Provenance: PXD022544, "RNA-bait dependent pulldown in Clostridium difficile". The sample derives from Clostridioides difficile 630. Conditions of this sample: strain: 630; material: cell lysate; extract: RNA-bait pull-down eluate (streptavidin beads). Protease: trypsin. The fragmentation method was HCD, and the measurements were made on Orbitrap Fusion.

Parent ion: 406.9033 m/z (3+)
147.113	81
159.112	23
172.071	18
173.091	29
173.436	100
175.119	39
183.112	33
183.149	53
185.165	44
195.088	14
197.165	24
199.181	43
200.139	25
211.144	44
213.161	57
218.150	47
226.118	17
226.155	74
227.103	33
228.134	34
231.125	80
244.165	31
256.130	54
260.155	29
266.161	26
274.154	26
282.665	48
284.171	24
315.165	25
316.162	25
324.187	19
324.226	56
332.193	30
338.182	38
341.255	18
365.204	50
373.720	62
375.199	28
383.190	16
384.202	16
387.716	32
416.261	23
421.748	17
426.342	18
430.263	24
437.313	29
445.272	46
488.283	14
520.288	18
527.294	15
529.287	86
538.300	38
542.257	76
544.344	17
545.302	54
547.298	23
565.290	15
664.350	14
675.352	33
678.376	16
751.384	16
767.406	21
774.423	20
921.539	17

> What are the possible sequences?
(pyro)-QGIKHQVLNAK (0.99)

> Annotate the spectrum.
b5-H2O	529.29
y1	147.11
y2	218.15
y4	445.27
b6^2+	338.18
b6	675.35
b7^2+	387.72
y3	332.19
b5^2+	274.15
y2-H2O	200.14
y3-NH3	315.17
b5	547.30
b7	774.42
y5	544.34